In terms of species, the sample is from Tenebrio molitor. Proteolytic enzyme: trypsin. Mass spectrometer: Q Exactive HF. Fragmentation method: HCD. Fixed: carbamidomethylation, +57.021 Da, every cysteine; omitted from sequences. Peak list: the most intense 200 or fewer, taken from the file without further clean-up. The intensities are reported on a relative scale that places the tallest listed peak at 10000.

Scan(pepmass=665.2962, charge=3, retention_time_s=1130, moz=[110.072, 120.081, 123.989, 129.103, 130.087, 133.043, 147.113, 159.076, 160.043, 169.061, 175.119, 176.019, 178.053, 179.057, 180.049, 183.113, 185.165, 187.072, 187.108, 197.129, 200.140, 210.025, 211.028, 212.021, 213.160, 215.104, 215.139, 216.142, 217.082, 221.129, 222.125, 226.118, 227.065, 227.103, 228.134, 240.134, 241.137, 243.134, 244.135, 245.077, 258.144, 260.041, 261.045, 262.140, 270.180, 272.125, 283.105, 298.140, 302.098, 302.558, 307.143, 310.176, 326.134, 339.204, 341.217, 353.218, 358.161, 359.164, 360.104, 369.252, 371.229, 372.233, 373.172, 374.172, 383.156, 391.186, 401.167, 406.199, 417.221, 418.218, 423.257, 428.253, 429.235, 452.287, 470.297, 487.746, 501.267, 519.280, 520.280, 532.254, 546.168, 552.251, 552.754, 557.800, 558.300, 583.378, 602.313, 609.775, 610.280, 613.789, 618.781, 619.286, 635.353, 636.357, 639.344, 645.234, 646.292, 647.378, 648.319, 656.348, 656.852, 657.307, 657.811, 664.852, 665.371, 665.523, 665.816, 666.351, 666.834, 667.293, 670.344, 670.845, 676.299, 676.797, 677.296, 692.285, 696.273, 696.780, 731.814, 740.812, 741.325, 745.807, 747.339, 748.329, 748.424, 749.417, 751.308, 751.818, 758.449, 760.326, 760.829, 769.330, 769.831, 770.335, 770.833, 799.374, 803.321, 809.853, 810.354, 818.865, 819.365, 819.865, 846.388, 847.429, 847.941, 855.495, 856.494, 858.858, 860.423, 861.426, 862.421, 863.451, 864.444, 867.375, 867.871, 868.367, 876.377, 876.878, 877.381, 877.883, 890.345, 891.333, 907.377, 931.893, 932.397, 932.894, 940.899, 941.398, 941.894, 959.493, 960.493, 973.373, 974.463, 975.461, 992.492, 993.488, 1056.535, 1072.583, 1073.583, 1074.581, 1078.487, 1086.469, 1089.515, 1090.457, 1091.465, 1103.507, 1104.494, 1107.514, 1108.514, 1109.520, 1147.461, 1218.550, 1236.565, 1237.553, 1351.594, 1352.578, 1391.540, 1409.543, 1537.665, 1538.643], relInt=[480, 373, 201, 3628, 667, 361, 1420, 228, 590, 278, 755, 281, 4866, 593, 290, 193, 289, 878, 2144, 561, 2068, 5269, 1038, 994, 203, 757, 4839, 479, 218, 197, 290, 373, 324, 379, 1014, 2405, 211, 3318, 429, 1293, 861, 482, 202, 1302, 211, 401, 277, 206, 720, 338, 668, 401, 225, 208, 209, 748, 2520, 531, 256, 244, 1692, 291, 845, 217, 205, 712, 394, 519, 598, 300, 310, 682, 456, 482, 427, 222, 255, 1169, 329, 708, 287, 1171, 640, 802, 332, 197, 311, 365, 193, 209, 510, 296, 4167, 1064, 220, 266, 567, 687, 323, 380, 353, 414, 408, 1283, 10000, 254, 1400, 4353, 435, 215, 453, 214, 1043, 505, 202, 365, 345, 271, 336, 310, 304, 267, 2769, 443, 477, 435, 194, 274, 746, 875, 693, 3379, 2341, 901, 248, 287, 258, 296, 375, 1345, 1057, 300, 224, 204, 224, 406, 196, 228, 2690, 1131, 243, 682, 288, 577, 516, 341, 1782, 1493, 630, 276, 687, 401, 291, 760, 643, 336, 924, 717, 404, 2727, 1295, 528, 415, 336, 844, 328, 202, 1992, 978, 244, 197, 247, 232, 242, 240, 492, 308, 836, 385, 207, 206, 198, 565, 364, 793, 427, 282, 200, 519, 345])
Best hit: IEDVGEDEDEDTKKEDK (confident)
Formula: C80H128N20O39; Calculated monoisotopic mass: 1992.8648 Da; Error: +1.0 ppm; Share of listed intensity explained: 36%; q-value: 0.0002; Order not fixed by the main ion series: none
Fragment annotation:
215.139	a(2)
129.103	y(1)-H2O
769.330	y(13)++
243.134	b(2)
358.161	b(3)
769.831	y(13)++ isotope
876.377	y(15)++
876.878	y(15)++ isotope
147.113	y(1)
818.865	y(14)++
262.140	y(2)
519.280	y(4)
819.365	y(14)++ isotope
676.299	y(11)++
940.899	y(16)++
770.335	y(13)++ 2nd isotope
760.326	y(13)-H2O++
373.172	y(3)-H2O
992.492	y(8)
1107.514	y(9)
1351.594	y(11)
931.893	y(16)-H2O++
302.098	int GED
941.398	y(16)++ isotope
391.186	y(3)
760.829	y(13)-H2O++ isotope
647.378	y(5)
863.451	y(7)
130.087	y(1)-NH3
932.397	y(16)-H2O++ isotope
877.381	y(15)++ 2nd isotope
867.375	y(15)-H2O++
1236.565	y(10)
359.164	b(3) isotope
1537.665	y(13)
867.871	y(15)-H2O++ isotope
618.781	y(10)++
676.797	y(11)++ isotope
216.142	a(2) isotope
748.424	y(6)
244.135	b(2) isotope
941.894	y(16)++ 2nd isotope
272.125	int DVG
401.167	int EDVG
1108.514	y(9) isotope
810.354	y(14)-NH3++
609.775	y(10)-H2O++
868.367	y(15)-H2O++ 2nd isotope
731.814	y(12)-H2O++
932.894	y(16)-H2O++ 2nd isotope
520.280	y(4) isotope
993.488	y(8) isotope
740.812	y(12)++
819.865	y(14)++ 2nd isotope
619.286	y(10)++ isotope
809.853	y(14)-H2O++
877.883	y(15)++ 3rd isotope
360.104	int DED
501.267	y(4)-H2O
770.833	y(13)++ 3rd isotope
1089.515	y(9)-H2O
487.746	y(8)-H2O++
374.172	y(3)-H2O isotope
667.293	y(11)-H2O++
1109.520	y(9) 2nd isotope
677.296	y(11)++ 2nd isotope
1218.550	y(10)-H2O
610.280	y(10)-H2O++ isotope